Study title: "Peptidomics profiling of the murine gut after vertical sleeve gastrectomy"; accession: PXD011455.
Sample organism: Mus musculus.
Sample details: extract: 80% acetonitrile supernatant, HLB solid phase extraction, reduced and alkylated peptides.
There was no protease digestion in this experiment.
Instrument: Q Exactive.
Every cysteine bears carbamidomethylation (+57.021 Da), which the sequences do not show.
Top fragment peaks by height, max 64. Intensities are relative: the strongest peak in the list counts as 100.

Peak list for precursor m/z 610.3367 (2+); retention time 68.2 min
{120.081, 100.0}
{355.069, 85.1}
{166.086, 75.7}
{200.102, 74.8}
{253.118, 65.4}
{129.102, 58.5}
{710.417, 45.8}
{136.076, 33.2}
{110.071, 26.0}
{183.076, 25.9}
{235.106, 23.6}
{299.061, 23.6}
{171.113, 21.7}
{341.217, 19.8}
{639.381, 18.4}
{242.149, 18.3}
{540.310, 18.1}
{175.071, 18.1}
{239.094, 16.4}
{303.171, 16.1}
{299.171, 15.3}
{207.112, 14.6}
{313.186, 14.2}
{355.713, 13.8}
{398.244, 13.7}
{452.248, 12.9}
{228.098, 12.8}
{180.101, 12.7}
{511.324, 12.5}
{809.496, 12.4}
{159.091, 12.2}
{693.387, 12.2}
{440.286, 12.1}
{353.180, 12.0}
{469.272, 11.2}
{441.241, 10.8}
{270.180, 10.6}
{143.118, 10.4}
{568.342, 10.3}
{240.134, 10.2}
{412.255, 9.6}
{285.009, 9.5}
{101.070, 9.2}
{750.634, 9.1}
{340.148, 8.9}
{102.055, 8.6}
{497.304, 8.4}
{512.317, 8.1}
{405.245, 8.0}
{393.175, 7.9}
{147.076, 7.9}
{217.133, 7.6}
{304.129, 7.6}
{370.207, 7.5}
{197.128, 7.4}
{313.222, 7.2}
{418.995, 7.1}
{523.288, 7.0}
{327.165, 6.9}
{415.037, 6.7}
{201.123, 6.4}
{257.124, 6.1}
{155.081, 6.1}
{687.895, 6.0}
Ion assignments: 166.086 y1, 253.118 y2, 340.148 y3, 200.102 b2, 313.186 b3, 370.207 b4, 441.241 b5, 540.310 b6, 639.381 b7, 710.417 b8, 235.106 y2-H2O, 393.175 y4-H2O, 183.076 b2-NH3, 353.180 b4-NH3, 523.288 b6-NH3, 693.387 b8-NH3, 512.317 a6, 143.118 int LG-CO, 147.076 int SS-CO, 171.113 int LG, 175.071 int SS, 242.149 int QL, 270.180 int AVV, 299.171 int QLG, 341.217 int LGAV, 101.070 Q immonium, 120.081 F immonium
Call: AQLGAVVAVASSF (secure)
Calculated monoisotopic mass: 1218.6608 Da; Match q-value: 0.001; Precursor neutral mass: 1218.659 Da; Order not fixed by the main ion series: A1-Q2, V9-A10